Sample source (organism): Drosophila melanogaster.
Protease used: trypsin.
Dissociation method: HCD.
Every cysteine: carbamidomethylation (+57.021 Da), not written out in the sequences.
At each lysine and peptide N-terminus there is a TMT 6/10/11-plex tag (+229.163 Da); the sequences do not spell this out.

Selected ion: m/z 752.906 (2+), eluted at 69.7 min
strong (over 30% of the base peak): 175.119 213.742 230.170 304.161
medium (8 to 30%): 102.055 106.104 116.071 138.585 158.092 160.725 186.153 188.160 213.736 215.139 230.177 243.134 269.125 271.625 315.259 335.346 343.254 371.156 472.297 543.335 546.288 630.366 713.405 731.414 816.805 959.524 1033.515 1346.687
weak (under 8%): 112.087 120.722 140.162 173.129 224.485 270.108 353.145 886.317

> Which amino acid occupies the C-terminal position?
R, arginine.

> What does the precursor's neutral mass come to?
The neutral mass is 1503.797 Da, from (m/z − 1.00728) × 2.

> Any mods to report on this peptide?
Modifications to report: none.

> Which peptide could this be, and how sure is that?
LEASTVEIEER
Certainty: 0.99

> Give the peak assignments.
y(1) (175.119), y(2) (304.161), y(4) (546.288), y(9) (1033.515), b(1) (343.254), b(2) (472.297), b(3) (543.335), b(4) (630.366), b(5) (731.414), b(7) (959.524), y(1)-NH3 (158.092), b(5)-H2O (713.405), a(1) (315.259), int. EI-CO (215.139), int. EI (243.134), imm(E) (102.055), imm(R-NH3) (112.087), whole tag (230.170)

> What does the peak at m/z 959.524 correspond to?
Peak at m/z 959.524, assigned b(7): the first 7 residues (LEASTVE), charge 1+.

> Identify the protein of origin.
Septin-1 (Septin1, P42207), residues 79 to 89.

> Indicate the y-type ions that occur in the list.
y1, y2, y4 and y9.